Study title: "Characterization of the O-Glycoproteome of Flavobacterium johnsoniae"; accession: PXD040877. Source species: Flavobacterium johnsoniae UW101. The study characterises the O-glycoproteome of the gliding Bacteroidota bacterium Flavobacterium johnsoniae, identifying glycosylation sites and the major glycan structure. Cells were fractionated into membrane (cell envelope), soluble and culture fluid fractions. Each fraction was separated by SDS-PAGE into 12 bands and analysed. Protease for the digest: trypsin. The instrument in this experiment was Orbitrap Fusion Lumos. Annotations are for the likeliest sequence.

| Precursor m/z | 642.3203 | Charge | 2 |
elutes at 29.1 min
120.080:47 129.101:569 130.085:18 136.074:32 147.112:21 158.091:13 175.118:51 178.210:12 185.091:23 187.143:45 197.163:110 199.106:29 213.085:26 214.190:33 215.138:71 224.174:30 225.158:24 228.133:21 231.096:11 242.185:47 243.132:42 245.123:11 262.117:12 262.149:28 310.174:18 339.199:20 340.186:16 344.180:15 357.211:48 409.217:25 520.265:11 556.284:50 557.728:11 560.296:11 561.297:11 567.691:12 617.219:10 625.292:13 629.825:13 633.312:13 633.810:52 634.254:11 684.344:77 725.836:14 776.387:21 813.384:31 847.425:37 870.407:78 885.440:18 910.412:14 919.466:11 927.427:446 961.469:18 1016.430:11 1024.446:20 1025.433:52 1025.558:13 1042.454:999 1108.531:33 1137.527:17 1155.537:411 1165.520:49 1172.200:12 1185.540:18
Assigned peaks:
1042.454	y9
927.427	y8
1155.537	y10
870.407	y7
684.344	y5
1025.433	y9-NH3
633.810	precursor-NH3²⁺
175.118	y1
556.284	y4
357.211	b3
242.185	b2
120.080	imm F
214.190	a2
813.384	y6
224.174	b2-H2O
262.149	y2
409.217	y3
225.158	b2-NH3
1024.446	y9-H2O
339.199	b3-H2O
1137.527	y10-H2O
340.186	b3-NH3
158.091	y1-NH3
633.312	precursor-H2O²⁺
245.123	y2-NH3
Assignment: KIDGGEQFFSR
Probability: 99%
Mods: none
Molecular formula: C57H86N16O18
Monoisotopic mass: 1282.6306 Da
Share of listed intensity explained: 65%
Backbone bonds with an ion: 10 of 10
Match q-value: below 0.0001
From protein: Candidate deacetylase Carbohydrate esterase family 14 (Fjoh_2961, A5FFN5)
Position in protein: 107-117